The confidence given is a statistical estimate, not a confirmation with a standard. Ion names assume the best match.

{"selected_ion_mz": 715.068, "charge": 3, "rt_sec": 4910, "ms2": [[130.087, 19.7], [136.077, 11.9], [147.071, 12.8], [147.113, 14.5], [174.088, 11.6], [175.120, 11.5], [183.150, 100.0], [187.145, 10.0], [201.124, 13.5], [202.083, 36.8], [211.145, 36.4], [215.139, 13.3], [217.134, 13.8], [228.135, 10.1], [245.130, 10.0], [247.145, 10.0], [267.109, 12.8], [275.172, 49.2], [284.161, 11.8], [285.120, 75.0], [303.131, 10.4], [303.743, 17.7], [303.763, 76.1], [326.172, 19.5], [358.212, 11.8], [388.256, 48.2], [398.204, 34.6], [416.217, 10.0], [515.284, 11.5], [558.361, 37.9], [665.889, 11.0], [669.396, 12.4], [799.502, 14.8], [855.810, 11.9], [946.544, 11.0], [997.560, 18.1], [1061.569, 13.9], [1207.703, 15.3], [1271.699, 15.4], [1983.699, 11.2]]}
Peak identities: 147.113 [y1], 275.172 [y3], 388.256 [y4], 558.361 [y6], 799.502 [y8], 946.544 [y9], 1061.569 [y10], 1271.699 [y12], 202.083 [b2], 303.131 [b3], 416.217 [b4], 515.284 [b5], 130.087 [y1-NH3], 201.124 [y2-NH3], 669.396 [y7-NH3], 1207.703 [y12-CH4SO], 285.120 [b3-H2O], 398.204 [b4-H2O], 174.088 [a2], 183.150 [int. PL-CO], 187.145 [int. TI-CO], 211.145 [int. PL], 215.139 [int. TI], 217.134 [int. FP-CO], 245.130 [int. FP], 247.145 [int. VF], 326.172 [int. PID], 358.212 [int. FPL]
Ranked matches:
- NSTIVFPLPIDM[+15.9949]LQGIIGAK 99%
Elemental formula: C98H163N23O28S
Matched intensity: 76%
Bonds covered: 12 of 19
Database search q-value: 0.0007
Protein match: Stomatin (STOM, F6RA08)
Position in protein: 264-283
Taxon: Equus caballus
Neutral mass: 2142.182 Da
Residues the ladder does not order: N1-S2, F6-L8, P9-I10, L13-Q14, G15-I16, G18-A19

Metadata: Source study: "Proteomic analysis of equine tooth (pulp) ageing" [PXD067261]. Sample from Equus caballus. Recorded for this sample: material: dental pulp of cheek tooth; extract: guanidine hydrochloride extract. The protease used was trypsin. Tandem mass spectra were obtained on Q Exactive HF.